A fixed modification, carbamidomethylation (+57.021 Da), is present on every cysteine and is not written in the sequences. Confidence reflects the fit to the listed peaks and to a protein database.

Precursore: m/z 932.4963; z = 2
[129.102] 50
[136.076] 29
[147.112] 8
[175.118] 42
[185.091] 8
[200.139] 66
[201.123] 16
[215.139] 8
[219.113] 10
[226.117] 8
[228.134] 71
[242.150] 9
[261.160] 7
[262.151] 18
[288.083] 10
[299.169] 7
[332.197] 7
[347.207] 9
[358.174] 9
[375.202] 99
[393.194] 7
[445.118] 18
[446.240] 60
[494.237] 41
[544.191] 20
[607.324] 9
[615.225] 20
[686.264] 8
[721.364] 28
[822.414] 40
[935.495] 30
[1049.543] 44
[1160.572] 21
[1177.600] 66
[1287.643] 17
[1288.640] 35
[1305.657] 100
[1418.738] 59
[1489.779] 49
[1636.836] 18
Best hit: NLFAIQQNLTNITMSR
Certainty: fairly confident, 90%
Modifications: none
Elemental formula: C80H134N24O25S
Calculated mass: 1862.9673 Da
Mass error: +5.8 ppm
Bond coverage: 14 of 15
Taxon: Dreissena polymorpha
Order not fixed by the main ion series: N1-L2
Matched peaks:
[129.102] 50 "?"
[136.076] 29 "?"
[147.112] 8 "?"
[175.118] 42 "y1+"
[185.091] 8 "?"
[200.139] 66 "a2+"
[201.123] 16 "?"
[215.139] 8 "internal-LT"
[219.113] 10 "internal-FA"
[226.117] 8 "?"
[228.134] 71 "b2+"
[242.150] 9 "internal-IQ"
[261.160] 7 "internal-LF"
[262.151] 18 "y2+"
[288.083] 10 "?"
[299.169] 7 "?"
[332.197] 7 "internal-LFA"
[347.207] 9 "a3+"
[358.174] 9 "b3-NH3+"
[375.202] 99 "b3+"
[393.194] 7 "y3+"
[445.118] 18 "?"
[446.240] 60 "b4+"
[494.237] 41 "y4+"
[544.191] 20 "?"
[607.324] 9 "y5+"
[615.225] 20 "?"
[686.264] 8 "?"
[721.364] 28 "y6+"
[822.414] 40 "y7+"
[935.495] 30 "y8+"
[1049.543] 44 "y9+"
[1160.572] 21 "y10-NH3+"
[1177.600] 66 "y10+"
[1287.643] 17 "y11-H2O+"
[1288.640] 35 "y11-NH3+"
[1305.657] 100 "y11+"
[1418.738] 59 "y12+"
[1489.779] 49 "y13+"
[1636.836] 18 "y14+"

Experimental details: Species sampled: Dreissena polymorpha. For digestion, trypsin was used. The measurements were made on Q Exactive HF.